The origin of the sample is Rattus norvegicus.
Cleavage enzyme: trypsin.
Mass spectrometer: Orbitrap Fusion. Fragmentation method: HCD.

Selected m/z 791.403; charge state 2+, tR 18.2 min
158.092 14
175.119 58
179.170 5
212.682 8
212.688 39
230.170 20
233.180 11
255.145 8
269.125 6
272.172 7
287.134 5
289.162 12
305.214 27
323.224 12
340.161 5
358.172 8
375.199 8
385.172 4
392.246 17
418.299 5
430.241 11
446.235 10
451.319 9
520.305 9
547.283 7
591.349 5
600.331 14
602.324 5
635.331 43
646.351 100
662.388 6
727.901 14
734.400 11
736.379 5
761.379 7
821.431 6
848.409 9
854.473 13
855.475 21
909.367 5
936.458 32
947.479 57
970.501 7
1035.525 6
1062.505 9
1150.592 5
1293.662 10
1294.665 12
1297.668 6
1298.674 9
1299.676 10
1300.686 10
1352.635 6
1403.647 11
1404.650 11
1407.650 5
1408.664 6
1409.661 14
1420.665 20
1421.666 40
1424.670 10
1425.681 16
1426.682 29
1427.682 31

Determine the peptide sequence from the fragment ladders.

Taking the precursor at m/z 791.403 with its charge of 2+, we get a neutral mass of 1580.791 Da.

y ions read from the C-terminal end; the starting point is water plus a proton (19.018):
y1 175.119: +156.101 = R
y3 375.199: +200.080 = possibly A + E (order not shown)
y4 446.235: +71.036 = A
y5 547.283: +101.048 = T
y6 646.351: +99.068 = V
y7 761.379: +115.028 = D
y8 848.409: +87.030 = S
y9 947.479: +99.070 = V
y10 1062.505: +115.026 = D
The gap from the last y ion to the whole peptide (MH+) is 519.29, which corresponds to possibly N + T, or Q + S, after taking off the terminal +304.21 (order not shown)

b ladder from the N-terminus, baseline proton = 1.007:
b1 392.246: +391.239 = S with the terminal +304.21
b2 520.305: +128.059 = Q
b3 635.331: +115.026 = D
b4 734.400: +99.069 = V
b5 821.431: +87.031 = S
b6 936.458: +115.027 = D
b7 1035.525: +99.067 = V

Partial sequence: [TMTpro]-SQDVSDVTA[200.080]R.

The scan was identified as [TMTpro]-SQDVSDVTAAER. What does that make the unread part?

AE weighs 200.080, for the gap of 200.080.
Total: 1580.797 Da calculated, 1580.791 Da from the precursor.

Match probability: 0.99
Peak identities:
y1-NH3 158.09
y1 175.12
y2-NH3 287.13
whole tag 305.21
y3-NH3 358.17
y3 375.20
b1 392.25
y4 446.24
b2 520.31
y5 547.28
b3 635.33
y6 646.35
b4 734.40
y7 761.38
b5 821.43
y8 848.41
b6 936.46
y9 947.48
b7 1035.53
y10 1062.51